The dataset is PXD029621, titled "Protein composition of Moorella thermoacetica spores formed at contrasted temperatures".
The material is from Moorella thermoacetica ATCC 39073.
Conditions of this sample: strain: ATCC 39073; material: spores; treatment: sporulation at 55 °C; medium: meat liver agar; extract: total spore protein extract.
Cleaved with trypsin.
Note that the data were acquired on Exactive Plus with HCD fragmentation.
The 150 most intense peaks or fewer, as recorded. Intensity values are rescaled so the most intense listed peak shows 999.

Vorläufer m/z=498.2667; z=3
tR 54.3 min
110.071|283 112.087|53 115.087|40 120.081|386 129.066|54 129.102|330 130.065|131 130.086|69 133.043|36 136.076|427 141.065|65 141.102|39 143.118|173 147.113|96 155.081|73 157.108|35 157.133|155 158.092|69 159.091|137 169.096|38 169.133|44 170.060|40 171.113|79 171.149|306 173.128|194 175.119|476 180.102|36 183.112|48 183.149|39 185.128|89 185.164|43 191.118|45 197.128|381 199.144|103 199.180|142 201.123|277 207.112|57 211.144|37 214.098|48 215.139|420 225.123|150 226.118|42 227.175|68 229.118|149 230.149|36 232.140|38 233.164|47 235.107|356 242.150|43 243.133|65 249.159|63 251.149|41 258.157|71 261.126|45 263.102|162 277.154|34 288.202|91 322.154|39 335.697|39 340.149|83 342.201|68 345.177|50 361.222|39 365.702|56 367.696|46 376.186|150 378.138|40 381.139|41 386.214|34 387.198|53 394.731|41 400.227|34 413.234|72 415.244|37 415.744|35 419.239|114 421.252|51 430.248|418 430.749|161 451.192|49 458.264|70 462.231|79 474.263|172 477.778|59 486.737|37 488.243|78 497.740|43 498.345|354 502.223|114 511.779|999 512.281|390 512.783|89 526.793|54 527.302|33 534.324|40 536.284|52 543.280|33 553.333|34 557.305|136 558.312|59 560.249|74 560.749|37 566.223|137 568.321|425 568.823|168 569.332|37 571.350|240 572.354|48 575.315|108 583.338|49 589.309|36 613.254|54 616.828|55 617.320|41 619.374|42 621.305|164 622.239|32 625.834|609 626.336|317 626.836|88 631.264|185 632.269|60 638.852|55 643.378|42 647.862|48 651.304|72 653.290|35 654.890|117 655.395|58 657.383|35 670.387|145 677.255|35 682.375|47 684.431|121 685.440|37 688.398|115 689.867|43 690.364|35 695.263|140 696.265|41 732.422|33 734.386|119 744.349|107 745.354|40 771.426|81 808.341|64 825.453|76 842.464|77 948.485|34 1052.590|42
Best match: ELDLYANVRPFR
Conf.: confident, 99%
Mods: none
Monoisotopic mass: 1491.7834 Da
Share of listed intensity explained: 39%
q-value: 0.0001
Assigned peaks:
mz,ion
511.779,y8++
625.834,y10++
175.119,y1+
136.076,imm. Y
568.321,y9++
215.139,a2+
430.248,y7++
512.281,y8++ 13C
120.081,imm. F
626.336,y10++ 13C
568.823,y9++ 13C
430.749,y7++ 13C
225.123,b2-H2O+
419.239,y3+
512.783,y8++ 13C2
626.836,y10++ 13C2
340.149,b3-H2O+
771.426,y6-NH3+
842.464,y7-NH3+
158.092,y1-NH3+
342.201,LDL internal
243.133,b2+
616.828,y10-H2O++
112.087,imm. R-NH3
682.375,y11++
617.320,y10-NH3++
394.731,y6++
657.383,y5-NH3+
157.108,y1-H2O+
386.214,y6-NH3++
Looks chimeric with: VVELGGLHIIGTER/3 at m/z 498.29, with b2+ 199.144, y4+ 462.231, y5+ 575.315, y6+ 688.398, y7+ 825.453, y10+ 1052.590